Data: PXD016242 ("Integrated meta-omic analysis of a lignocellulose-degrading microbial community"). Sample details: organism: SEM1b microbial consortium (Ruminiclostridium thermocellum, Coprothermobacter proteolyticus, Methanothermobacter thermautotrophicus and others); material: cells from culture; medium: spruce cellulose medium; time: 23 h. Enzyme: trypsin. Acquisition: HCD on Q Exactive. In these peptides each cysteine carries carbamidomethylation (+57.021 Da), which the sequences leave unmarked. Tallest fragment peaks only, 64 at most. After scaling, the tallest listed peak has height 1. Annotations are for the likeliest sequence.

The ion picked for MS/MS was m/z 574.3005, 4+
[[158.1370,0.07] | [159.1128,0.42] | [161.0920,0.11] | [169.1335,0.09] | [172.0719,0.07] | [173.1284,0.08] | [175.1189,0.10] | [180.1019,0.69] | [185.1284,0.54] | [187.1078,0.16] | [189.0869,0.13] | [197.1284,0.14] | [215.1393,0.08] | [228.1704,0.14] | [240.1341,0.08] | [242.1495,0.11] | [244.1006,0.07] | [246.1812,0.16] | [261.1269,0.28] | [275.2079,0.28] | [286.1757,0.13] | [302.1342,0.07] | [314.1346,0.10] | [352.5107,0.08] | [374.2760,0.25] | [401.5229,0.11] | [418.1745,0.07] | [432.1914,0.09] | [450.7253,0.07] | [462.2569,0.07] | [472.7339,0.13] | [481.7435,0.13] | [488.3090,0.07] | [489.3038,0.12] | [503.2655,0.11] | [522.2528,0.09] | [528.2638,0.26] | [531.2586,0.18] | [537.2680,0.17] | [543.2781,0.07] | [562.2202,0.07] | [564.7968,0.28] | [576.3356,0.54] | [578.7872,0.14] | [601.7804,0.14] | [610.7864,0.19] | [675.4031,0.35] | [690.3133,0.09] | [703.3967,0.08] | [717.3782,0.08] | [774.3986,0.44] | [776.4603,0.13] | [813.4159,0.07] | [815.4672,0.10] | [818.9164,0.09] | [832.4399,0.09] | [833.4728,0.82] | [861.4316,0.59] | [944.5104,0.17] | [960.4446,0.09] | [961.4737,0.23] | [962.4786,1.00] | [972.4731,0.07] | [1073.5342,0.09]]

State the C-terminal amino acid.
K = lysine.

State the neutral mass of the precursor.
From (m/z − 1.00728) × 4 we get 2293.173 Da.

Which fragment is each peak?
275.2079 y2, 374.2760 y3, 489.3038 y4, 576.3356 y5, 675.4031 y6, 833.4728 y8, 261.1269 b2, 432.1914 b4, 531.2586 b5, 972.4731 b9, 1073.5342 b10, 537.2680 b10 2+, 610.7864 b11 2+, 815.4672 y8-H2O, 944.5104 y9-NH3, 197.1284 b2-CH4SO, 528.2638 b10-H2O 2+, 601.7804 b11-H2O 2+, 503.2655 a5, 302.1342 int(VSD), 314.1346 int(PSE), 418.1745 int(M(ox)GNV), 562.2202 int(PSETM(ox))

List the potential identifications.
LM(ox)GNVKPSETM(ox)LQGTVSDVKK (99%)

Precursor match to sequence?
The mass error is +3.1 ppm, as the calculated m/z is 574.2987.